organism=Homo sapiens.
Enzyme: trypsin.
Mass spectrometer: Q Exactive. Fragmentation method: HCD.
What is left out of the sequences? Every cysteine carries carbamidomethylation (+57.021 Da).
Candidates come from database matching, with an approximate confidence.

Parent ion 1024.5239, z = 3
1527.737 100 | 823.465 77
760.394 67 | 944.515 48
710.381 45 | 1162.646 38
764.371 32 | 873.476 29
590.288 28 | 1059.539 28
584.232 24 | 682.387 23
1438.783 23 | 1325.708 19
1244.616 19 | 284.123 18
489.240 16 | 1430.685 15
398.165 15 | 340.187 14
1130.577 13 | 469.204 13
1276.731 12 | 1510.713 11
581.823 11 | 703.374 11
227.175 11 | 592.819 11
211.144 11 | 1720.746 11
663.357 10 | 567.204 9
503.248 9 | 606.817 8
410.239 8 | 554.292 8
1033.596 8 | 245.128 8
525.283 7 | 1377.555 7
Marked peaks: no assignments
ID: unknown
Precursor neutral mass: 3070.550 Da